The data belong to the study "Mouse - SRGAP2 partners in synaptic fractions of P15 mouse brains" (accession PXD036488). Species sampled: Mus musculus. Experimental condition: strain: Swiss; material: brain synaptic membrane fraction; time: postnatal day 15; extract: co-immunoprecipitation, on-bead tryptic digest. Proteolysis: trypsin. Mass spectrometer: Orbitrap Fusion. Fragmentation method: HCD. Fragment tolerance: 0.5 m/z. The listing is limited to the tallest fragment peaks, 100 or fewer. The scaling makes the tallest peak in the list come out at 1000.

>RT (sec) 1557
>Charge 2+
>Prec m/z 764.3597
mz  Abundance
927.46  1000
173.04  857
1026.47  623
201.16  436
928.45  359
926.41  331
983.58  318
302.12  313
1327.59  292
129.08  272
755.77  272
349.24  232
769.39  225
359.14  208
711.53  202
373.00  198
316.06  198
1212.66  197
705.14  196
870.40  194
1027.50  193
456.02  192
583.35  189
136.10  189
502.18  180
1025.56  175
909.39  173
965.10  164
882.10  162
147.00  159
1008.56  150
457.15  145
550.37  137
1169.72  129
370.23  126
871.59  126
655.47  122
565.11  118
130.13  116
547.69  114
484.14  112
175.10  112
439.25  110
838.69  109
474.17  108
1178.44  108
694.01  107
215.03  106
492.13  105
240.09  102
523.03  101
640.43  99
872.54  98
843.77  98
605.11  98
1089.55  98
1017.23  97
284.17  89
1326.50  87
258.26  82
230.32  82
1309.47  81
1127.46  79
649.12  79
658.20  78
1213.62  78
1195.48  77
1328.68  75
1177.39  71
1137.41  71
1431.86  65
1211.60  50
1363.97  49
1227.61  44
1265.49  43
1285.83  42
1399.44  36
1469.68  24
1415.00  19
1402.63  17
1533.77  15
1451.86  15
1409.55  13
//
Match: SLDGEVGTGQ(deam)YATTK, 90%
Mods: deamidation on Q10; Calculated mass: 1526.7100 Da; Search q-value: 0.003; Observed mass: 1526.705 Da; Order taken from the database: S1-L2, G4-E5, G9-Q10, Y11-A12
Labelled peaks: [(129.08, "y(1)-H2O"), (136.10, "Y immonium"), (147.00, "y(1)"), (173.04, "a(2)"), (201.16, "b(2)"), (316.06, "b(3)"), (349.24, "y(3)"), (474.17, "a(5)"), (484.14, "b(5)-H2O"), (502.18, "b(5)"), (583.35, "y(5)"), (655.47, "y(13)-H2O^2"), (658.20, "b(7)"), (769.39, "y(7)"), (870.40, "y(8)"), (871.59, "y(8) 13C"), (909.39, "y(9)-H2O"), (927.46, "y(9)"), (928.45, "y(9) 13C"), (1026.47, "y(10)"), (1027.50, "y(10) 13C"), (1137.41, "y(11)-H2O"), (1195.48, "y(12)-NH3"), (1212.66, "y(12)"), (1213.62, "y(12) 13C"), (1327.59, "y(13)"), (1328.68, "y(13) 13C")]